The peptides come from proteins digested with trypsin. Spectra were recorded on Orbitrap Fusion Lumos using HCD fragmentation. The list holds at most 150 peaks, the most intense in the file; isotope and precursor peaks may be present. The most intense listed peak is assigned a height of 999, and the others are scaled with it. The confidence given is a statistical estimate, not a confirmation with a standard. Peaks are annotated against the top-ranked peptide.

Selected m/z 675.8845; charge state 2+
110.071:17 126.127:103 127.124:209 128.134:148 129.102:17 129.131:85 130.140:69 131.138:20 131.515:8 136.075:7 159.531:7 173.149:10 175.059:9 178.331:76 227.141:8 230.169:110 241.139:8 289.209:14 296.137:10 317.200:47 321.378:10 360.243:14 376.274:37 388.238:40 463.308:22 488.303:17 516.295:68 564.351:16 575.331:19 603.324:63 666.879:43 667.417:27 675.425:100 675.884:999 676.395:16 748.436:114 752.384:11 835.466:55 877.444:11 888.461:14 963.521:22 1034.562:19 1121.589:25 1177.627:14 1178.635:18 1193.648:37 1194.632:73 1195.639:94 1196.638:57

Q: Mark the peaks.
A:
126.127 reporter
127.124 reporter
128.134 reporter
129.131 reporter
130.140 reporter
131.138 reporter
230.169 intact tag
289.209 a1
317.200 b1
360.243 a2
376.274 y1
388.238 b2
463.308 y2
488.303 a3
516.295 b3
564.351 y3
575.331 a4
603.324 b4
666.879 precursor-H2O++
675.884 precursor++
748.436 y5
835.466 y6
888.461 b7
963.521 y7
1034.562 y8

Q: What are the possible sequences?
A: (tmt)-SAQSPSTSK(tmt), confident, 99%

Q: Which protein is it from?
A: E3 ubiquitin-protein ligase TRIP12 (TRIP12, Q14669), residues 124 to 132.